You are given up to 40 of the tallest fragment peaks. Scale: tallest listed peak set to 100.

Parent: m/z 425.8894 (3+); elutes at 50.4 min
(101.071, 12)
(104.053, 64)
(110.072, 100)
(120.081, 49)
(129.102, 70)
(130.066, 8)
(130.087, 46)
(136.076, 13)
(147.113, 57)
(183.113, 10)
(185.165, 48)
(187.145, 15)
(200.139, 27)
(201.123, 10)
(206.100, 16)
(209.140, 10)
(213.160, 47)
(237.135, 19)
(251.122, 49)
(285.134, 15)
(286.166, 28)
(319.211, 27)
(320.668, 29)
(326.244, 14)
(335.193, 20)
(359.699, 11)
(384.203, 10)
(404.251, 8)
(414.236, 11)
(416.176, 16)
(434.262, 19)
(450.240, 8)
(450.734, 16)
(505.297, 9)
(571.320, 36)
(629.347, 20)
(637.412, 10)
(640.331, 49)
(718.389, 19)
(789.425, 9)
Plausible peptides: {"NLMQFHTVGTK": 0.90}
Modified residues: none; Chemical formula: C56H90N16O16S; Monoisotopic mass: 1274.6441 Da; Bond coverage: 4 of 10; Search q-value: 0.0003; Precursor neutral mass: 1274.646 Da
Matched peaks:
- 147.113: y1
- 404.251: y4
- 505.297: y5
- 789.425: y7
- 129.102: y1-H2O
- 130.087: y1-NH3
- 450.240: y8-H2O++
- 450.734: y8-NH3++
- 200.139: a2
- 101.071: immonium Q
- 104.053: immonium M
- 110.072: immonium H
- 120.081: immonium F

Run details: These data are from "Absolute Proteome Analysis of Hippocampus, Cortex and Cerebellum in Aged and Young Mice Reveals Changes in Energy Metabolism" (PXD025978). Organism(s): Mus musculus. Experimental condition: strain: C57BL/10J; extract: SDS lysate, MED FASP LysC and trypsin digest. Digestion protease: trypsin. MS2 spectra: HCD, acquired on Q Exactive HF.